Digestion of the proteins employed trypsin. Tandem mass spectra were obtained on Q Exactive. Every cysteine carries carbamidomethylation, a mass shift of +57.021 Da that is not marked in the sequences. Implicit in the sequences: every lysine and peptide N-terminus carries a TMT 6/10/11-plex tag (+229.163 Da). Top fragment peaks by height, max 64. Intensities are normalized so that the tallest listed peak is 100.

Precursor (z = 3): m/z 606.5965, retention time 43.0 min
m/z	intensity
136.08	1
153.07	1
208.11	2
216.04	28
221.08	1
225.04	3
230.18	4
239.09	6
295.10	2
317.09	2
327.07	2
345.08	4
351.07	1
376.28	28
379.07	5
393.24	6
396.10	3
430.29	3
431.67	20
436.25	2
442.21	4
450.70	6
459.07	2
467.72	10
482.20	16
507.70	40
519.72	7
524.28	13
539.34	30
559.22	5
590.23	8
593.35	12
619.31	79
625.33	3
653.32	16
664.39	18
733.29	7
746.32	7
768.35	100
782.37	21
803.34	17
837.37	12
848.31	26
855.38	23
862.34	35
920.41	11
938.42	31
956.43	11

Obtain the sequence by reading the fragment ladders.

The precursor at m/z 606.5965, charge 3+, has a neutral mass of 1816.768 Da.

Series: y; read from: C-terminus; start: water plus a proton (19.018):
y1 376.28: +357.26 = K(+229.16)
y2 619.31: +243.03 = Y(+79.97)
y3 862.34: +243.03 = Y(+79.97)
The gap from the last y ion to the whole peptide (MH+) is 955.43, which corresponds to an unassigned stretch

Beginning at a proton (1.007), read the b ions from the N-terminus:
b1 393.24: +392.23 = Y with the terminal +229.16
b2 524.28: +131.04 = M
b3 653.32: +129.04 = E
b4 768.35: +115.03 = D
b5 855.38: +87.03 = S
b6 956.43: +101.05 = T
From the end of the b ladder to the whole peptide (MH+, less water): 843.33 = an unassigned stretch

Result: YMEDSTY(ph)Y(ph)K, 1816.744 Da (calculated).

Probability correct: 90%
Peak labels: 376.28 is y1 | 619.31 is y2 | 862.34 is y3 | 431.67 is y3++ | 482.20 is y4++ | 393.24 is b1 | 524.28 is b2 | 653.32 is b3 | 768.35 is b4 | 855.38 is b5 | 956.43 is b6 | 837.37 is b5-H2O | 938.42 is b6-H2O | 625.33 is a3 | 317.09 is int TY(ph)-CO | 327.07 is int TY(ph)-H2O | 345.08 is int TY(ph) | 136.08 is immonium Y | 216.04 is immonium Y(ph)